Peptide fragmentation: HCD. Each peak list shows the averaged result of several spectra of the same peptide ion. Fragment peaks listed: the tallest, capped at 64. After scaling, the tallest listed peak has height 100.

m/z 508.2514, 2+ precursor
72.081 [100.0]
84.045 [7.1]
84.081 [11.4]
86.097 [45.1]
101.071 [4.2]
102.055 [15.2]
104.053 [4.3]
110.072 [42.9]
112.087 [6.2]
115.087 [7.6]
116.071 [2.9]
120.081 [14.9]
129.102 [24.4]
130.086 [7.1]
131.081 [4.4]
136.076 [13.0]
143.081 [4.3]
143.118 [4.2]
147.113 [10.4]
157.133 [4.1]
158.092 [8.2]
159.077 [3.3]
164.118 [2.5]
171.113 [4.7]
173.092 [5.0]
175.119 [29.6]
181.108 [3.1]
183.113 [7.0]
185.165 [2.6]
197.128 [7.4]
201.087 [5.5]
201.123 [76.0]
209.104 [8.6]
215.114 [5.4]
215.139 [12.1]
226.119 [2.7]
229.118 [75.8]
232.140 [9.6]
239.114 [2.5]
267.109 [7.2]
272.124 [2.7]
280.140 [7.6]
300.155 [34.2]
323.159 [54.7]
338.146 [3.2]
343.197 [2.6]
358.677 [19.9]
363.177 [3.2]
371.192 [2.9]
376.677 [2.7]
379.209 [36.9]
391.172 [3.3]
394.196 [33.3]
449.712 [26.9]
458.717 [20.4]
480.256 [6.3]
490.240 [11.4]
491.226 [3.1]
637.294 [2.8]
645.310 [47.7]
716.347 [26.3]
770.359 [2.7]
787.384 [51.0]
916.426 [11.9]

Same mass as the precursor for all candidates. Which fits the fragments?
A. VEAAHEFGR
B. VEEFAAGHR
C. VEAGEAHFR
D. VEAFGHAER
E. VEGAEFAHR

Candidate A. Per candidate, the matched b and y ions number 15 for A, 6 for B, 9 for C, 9 for D and 6 for E.

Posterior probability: 99%
Fragment annotation: y(1) (175.119) | y(2) (232.140) | y(3) (379.209) | y(5) (645.310) | y(5)²⁺ (323.159) | y(6) (716.347) | y(6)²⁺ (358.677) | y(7) (787.384) | y(7)²⁺ (394.196) | y(8) (916.426) | y(8)²⁺ (458.717) | b(2) (229.118) | b(3) (300.155) | b(4) (371.192) | b(6) (637.294) | y(1)-NH3 (158.092) | y(2)-NH3 (215.114) | y(4)-NH3 (491.226) | y(7)-NH3 (770.359) | y(8)-H2O²⁺ (449.712) | b(5)-H2O (490.240) | a(2) (201.123) | a(4) (343.197) | internal-AA-CO (115.087) | internal-AA (143.081) | internal-EA-CO (173.092) | internal-AH-CO (181.108) | internal-EA (201.087) | internal-AH (209.104) | internal-HE-CO (239.114) | internal-HE (267.109) | internal-EAA (272.124) | internal-AAH (280.140) | internal-AHE (338.146) | imm. V (72.081) | imm. E-H2O (84.045) | imm. E (102.055) | imm. H (110.072) | imm. R-NH3 (112.087) | imm. F (120.081)